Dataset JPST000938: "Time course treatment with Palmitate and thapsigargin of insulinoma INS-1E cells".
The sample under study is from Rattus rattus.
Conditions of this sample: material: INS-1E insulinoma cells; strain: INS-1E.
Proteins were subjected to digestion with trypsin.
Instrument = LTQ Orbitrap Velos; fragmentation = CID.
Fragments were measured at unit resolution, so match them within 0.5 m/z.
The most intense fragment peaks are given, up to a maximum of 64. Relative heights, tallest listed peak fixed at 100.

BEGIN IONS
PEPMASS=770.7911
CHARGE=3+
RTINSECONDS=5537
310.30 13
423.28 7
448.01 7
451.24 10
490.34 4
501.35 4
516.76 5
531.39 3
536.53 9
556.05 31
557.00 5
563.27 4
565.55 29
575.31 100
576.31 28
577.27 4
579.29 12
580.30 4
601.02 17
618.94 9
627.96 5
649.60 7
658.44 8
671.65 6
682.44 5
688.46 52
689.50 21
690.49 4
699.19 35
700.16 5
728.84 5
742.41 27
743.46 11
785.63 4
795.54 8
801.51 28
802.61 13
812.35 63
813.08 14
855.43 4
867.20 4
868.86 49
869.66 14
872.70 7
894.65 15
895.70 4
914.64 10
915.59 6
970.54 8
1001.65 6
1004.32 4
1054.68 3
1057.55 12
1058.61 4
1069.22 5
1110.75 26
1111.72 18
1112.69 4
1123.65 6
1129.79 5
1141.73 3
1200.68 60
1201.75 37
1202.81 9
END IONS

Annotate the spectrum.
531.39 = b2; 556.05 = y10^2; 565.55 = b8^2; 575.31 = y5; 576.31 = y5 M+1; 601.02 = b9^2; 649.60 = b10^2; 688.46 = y6; 689.50 = y6 M+1; 699.19 = b11^2; 801.51 = y7; 802.61 = y7 M+1; 812.35 = b13^2; 868.86 = b14^2; 872.70 = b5; 914.64 = y8; 915.59 = y8 M+1; 1001.65 = b6; 1054.68 = b7-H2O; 1110.75 = y10; 1129.79 = b8; 1200.68 = b9; 1201.75 = b9 M+1

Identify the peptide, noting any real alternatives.
[+304.2054]-ILLDIEAGAPVLLIPESSR
Conf.: 99%
Other possibilities: none

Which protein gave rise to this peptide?
Vacuolar protein sorting 13 homolog D (Vps13d, A0A8I6GHP9, Rattus norvegicus), residues 2024 to 2042; it is shared, with other genes numbering 1.

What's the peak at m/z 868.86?
The peak at m/z 868.86 belongs to b14^2, i.e. the first 14 residues (ILLDIEAGAPVLLI), charge 2+.

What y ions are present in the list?
y5, y6, y7, y8 and y10.